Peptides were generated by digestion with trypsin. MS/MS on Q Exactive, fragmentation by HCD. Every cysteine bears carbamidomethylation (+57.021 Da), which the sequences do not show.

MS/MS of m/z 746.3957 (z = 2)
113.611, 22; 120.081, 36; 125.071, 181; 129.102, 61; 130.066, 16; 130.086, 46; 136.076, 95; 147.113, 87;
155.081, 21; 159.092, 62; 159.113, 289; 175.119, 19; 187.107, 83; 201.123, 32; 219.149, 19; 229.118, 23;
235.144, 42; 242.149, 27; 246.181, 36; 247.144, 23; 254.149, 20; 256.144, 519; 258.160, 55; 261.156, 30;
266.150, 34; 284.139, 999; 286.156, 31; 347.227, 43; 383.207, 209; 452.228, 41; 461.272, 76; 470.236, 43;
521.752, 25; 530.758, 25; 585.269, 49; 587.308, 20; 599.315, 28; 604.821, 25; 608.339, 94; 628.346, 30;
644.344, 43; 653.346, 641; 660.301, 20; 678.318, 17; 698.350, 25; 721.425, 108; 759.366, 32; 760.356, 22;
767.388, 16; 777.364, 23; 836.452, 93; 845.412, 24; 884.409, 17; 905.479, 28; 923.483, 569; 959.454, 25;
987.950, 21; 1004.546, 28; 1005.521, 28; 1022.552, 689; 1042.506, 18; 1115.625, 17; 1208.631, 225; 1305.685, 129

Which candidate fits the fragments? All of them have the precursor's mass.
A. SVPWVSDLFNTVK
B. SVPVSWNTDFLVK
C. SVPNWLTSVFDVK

A fits best. Ion types: b and y; matched: 15 for A, 8 for B and 7 for C.

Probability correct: 0.99
Fragment assignments:
m/z 120.08: imm. F
m/z 129.10: y1-H2O
m/z 130.09: y1-NH3
m/z 147.11: y1
m/z 159.09: imm. W
m/z 159.11: a2
m/z 187.11: b2
m/z 201.12: int TV
m/z 229.12: int DL
m/z 246.18: y2
m/z 256.14: int PW-CO
m/z 258.16: int WV-CO
m/z 266.15: b3-H2O
m/z 284.14: int PW
m/z 286.16: int WV
m/z 347.23: y3
m/z 383.21: int VPW
m/z 452.23: b4-H2O
m/z 461.27: y4
m/z 470.24: b4
m/z 585.27: int PWVSD
m/z 604.82: y10^2
m/z 608.34: y5
m/z 644.34: y11-H2O^2
m/z 653.35: y11^2
m/z 698.35: int PWVSDL
m/z 721.43: y6
m/z 836.45: y7
m/z 905.48: y8-H2O
m/z 923.48: y8
m/z 1004.55: y9-H2O
m/z 1005.52: y9-NH3
m/z 1022.55: y9
m/z 1208.63: y10
m/z 1305.69: y11